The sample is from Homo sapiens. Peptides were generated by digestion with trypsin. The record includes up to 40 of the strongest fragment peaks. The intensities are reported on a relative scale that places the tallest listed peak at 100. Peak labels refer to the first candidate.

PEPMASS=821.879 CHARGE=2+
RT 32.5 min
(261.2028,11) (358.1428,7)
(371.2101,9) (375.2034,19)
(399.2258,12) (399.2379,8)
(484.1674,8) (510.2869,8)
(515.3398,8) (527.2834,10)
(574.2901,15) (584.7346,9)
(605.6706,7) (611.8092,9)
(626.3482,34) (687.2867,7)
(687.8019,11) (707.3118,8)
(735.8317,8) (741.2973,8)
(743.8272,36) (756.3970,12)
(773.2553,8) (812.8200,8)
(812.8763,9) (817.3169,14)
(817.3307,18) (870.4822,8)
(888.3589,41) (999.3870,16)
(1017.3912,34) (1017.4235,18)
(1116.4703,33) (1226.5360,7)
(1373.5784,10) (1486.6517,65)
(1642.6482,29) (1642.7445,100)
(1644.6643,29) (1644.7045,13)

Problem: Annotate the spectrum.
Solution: 375.20 -> y3; 574.29 -> y5; 817.33 -> y6; 888.36 -> y7; 1017.39 -> y8; 1116.47 -> y9; 1373.58 -> y11; 687.29 -> y11++; 1486.65 -> y12; 743.83 -> y12++; 399.23 -> b4; 527.28 -> b5; 626.35 -> b6; 999.39 -> y8-H2O; 1226.54 -> y10-H2O; 812.88 -> parent-H2O++; 1642.74 -> parent

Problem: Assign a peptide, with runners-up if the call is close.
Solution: GVLEQVEAY(ph)QAEAR
Certainty: very high, 99%
Alternative assignments: none